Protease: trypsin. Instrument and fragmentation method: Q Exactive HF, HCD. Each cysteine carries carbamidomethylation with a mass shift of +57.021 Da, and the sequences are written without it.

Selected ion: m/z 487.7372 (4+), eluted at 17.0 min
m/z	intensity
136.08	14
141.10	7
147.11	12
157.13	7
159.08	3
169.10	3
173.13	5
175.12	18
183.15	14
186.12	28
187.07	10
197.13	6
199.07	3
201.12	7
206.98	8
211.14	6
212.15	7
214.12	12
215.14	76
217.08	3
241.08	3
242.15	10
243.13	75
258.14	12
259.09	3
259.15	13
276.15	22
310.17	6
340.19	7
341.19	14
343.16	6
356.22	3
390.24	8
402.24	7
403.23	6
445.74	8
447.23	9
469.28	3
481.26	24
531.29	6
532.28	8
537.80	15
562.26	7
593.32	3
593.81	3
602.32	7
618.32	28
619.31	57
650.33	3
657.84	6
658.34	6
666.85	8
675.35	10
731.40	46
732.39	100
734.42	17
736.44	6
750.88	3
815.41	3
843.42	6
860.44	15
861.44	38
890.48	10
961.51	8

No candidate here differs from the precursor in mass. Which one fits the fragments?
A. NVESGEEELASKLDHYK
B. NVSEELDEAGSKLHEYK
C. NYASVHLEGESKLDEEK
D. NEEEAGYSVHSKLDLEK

Answer: A (NVESGEEELASKLDHYK). Ion matches (b and y): 14 for A, 5 for B, 2 for C and 2 for D.

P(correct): 99%
Explained peaks:
m/z 147.11: y1
m/z 310.17: y2
m/z 447.23: y3
m/z 562.26: y4
m/z 675.35: y5
m/z 890.48: y7
m/z 445.74: y7++
m/z 961.51: y8
m/z 481.26: y8++
m/z 537.80: y9++
m/z 602.32: y10++
m/z 666.85: y11++
m/z 214.12: b2
m/z 343.16: b3
m/z 593.32: y10-H2O++
m/z 593.81: y10-NH3++
m/z 657.84: y11-H2O++
m/z 658.34: y11-NH3++
m/z 750.88: y13-H2O++
m/z 186.12: a2
m/z 136.08: imm. Y